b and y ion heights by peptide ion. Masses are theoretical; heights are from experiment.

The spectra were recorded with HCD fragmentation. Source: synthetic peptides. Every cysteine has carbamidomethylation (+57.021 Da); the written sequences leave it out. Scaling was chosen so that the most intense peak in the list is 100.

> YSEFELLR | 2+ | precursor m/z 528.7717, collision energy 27
175.119 14 y1
251.103 43 b2
265.668 1 y4 2+
288.203 15 y2
339.203 2 y5 2+
380.145 9 b3
401.287 22 y3
403.724 1 y6 2+
447.240 2 y7 2+
527.214 2 b4
530.330 37 y4
656.256 1 b5
677.398 78 y5
769.340 1 b6
806.441 100 y6
882.424 1 b7
893.473 94 y7

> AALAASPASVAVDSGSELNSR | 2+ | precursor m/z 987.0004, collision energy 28
143.081 4 b2
256.166 38 b3
262.151 5 y2
327.203 38 b4
376.194 7 y3
398.240 24 b5
485.272 28 b6
489.278 7 y4
582.325 3 b7
618.321 2 y5
653.362 8 b8
705.353 5 y6
740.394 4 b9
744.868 28 y15 2+
762.374 11 y7
788.384 7 y16 2+
839.462 4 b10
849.406 26 y8
859.421 2 y18 2+
910.499 4 b11
964.433 40 y9
1063.501 27 y10
1134.539 58 y11
1233.607 13 y12
1320.639 17 y13
1391.676 7 y14
1488.729 100 y15
1575.761 34 y16
1646.798 13 y17
1717.835 4 y18

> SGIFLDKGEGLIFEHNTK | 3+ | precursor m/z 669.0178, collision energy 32
147.113 32 y1
248.160 6 y2
258.145 46 b3
362.203 19 y3
388.190 22 y6 2+
405.213 7 b4
444.732 17 y7 2+
499.262 39 y4
501.274 7 y8 2+
628.305 38 y5
633.324 7 b6
686.865 14 y12 2+
744.378 32 y13 2+
775.373 100 y6
800.920 35 y14 2+
874.454 80 y15 2+
888.457 45 y7
947.483 12 b9
959.507 13 y17 2+
1004.505 23 b10
1058.563 14 y9
1117.589 25 b11
1244.627 13 y11

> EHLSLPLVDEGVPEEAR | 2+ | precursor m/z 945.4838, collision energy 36
175.119 12 y1
246.156 22 y2
267.109 100 b2
375.199 10 y3
380.193 53 b3
467.225 19 b4
580.309 6 b5
601.294 26 y5
700.362 4 y6
757.384 25 y7
758.388 6 b14 2+
886.427 48 y8
1001.453 14 y9
1100.522 9 y10
1213.606 6 y11
1310.659 98 y12
1423.743 9 y13
1510.775 19 y14
1623.859 10 y15

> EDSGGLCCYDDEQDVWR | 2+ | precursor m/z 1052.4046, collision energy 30
175.119 43 y1
245.077 6 b2
332.109 5 b3
361.198 85 y2
446.152 15 b5
460.267 61 y3
559.236 20 b6
575.294 39 y4
703.352 39 y5
719.266 8 b7
773.290 9 y11 2+
832.395 56 y6
947.422 72 y7
1062.449 100 y8
1225.512 84 y9
1385.543 93 y10
1545.573 67 y11
1658.657 6 y12

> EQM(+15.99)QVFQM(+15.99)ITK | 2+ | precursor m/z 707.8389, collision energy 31
147.113 32 y1
248.160 27 y2
258.108 21 b2
361.245 19 y3
405.144 10 b3
508.280 22 y4
579.288 11 y9 2+
636.339 31 y5
783.407 100 y6
882.475 44 y7
1010.534 17 y8
1157.569 16 y9

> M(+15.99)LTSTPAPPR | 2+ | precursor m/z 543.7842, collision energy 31
175.119 3 y1
261.127 64 b2
269.161 7 y5 2+
272.172 3 y2
319.685 2 y6 2+
362.174 28 b3
369.224 23 y3
440.262 4 y4
449.206 2 b4
537.314 100 y5
550.254 2 b5
638.362 20 y6
718.344 1 b7
725.394 58 y7
826.442 92 y8
939.526 9 y9

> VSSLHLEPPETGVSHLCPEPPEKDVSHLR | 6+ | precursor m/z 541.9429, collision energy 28
175.119 8 y1
187.108 11 b2
213.135 2 y3 2+
288.203 3 y2
306.185 3 y5 2+
360.865 2 y9 3+
363.698 2 y6 2+
383.708 2 b7 2+
393.216 15 y10 3+
425.262 2 y3
427.746 4 y7 2+
432.235 6 b8 2+
480.761 2 b9 2+
512.294 8 y4
524.283 7 b5
540.793 26 y9 2+
545.282 2 b10 2+
589.320 100 y10 2+
605.305 6 y15 3+
611.362 8 y5
615.305 1 b17 3+
624.317 3 b12 2+
634.316 6 y16 3+
637.367 3 b6
667.339 32 y17 3+
686.346 13 y18 3+
702.367 12 y12 2+
720.029 23 y19 3+
726.389 17 y6
755.372 5 b21 3+
763.043 6 y20 3+
766.409 12 b7
782.383 10 y13 2+
795.394 9 y21 3+
827.745 1 y22 3+
838.925 5 y14 2+
854.484 4 y7
863.462 3 b8
879.427 2 b24 3+
907.454 3 y15 2+
908.453 2 y24 3+
950.970 3 y16 2+
1080.580 6 y9
1177.632 6 y10
1403.728 2 y12

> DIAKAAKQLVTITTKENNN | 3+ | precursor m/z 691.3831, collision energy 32
133.061 45 y1
229.118 100 b2
247.104 11 y2
300.155 21 b3
361.147 5 y3
413.743 14 b8 2+
428.250 7 b4
470.285 31 b9 2+
490.189 4 y4
499.287 21 b5
519.819 13 b10 2+
570.325 55 b6
618.284 23 y5
626.885 9 b12 2+
698.420 20 b7
719.332 42 y6
820.380 93 y7
822.949 13 y15 2+
826.478 13 b8
856.501 11 b16 2+
886.997 6 y16 2+
913.523 15 b17 2+
922.515 17 y17 2+
933.464 34 y8
939.562 14 b9
1034.511 68 y9
1038.631 11 b10
1133.580 19 y10

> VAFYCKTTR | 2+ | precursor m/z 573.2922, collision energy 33
171.113 47 b2
175.119 25 y1
276.167 8 y2
318.181 22 b3
333.174 22 y5 2+
377.214 23 y3
414.705 53 y6 2+
488.239 95 y7 2+
505.309 40 y4
523.758 69 y8 2+
665.340 99 y5
828.403 100 y6
975.472 74 y7
1046.509 23 y8

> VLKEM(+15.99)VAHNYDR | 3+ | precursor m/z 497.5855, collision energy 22
175.119 8 y1
213.160 15 b2
341.255 2 b3
352.659 3 y5 2+
511.230 4 y8 2+
567.252 11 y4
575.751 25 y9 2+
639.798 100 y10 2+
658.819 13 b11 2+
696.340 21 y11 2+
704.311 4 y5